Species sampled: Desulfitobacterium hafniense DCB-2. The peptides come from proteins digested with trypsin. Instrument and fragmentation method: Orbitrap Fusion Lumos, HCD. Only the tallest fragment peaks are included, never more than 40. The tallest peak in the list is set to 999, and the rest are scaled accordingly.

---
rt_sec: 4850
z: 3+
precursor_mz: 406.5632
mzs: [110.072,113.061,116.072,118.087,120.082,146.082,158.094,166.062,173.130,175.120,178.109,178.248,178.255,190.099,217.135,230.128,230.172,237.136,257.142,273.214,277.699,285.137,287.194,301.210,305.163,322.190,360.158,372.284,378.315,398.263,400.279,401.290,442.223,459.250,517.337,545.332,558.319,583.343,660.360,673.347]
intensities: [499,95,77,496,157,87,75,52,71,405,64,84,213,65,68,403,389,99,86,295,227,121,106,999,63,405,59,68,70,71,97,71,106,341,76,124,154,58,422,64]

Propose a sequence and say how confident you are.
- [TMT6plex]-APFDVHFR (prob. 99%)

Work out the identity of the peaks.
* 110.072 = immonium H
* 120.082 = immonium F
* 158.094 = y1-NH3
* 175.120 = y1
* 230.128 = y3(2+)
* 230.172 = cleaved tag
* 237.136 = int VH
* 257.142 = int HF-CO
* 273.214 = a1
* 285.137 = int HF
* 301.210 = b1
* 305.163 = y2-NH3
* 322.190 = y2
* 360.158 = int PFD
* 398.263 = b2
* 442.223 = y3-NH3
* 459.250 = y3
* 517.337 = a3
* 545.332 = b3
* 558.319 = y4
* 660.360 = b4
* 673.347 = y5

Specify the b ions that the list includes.
b1, b2, b3 and b4.

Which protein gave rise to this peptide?
Prevent-host-death family protein (Dhaf_4056, B8FT50), residues 136 to 143.

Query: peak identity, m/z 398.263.
m/z 398.263, ion b2, the first 2 residues (AP), charge 1+.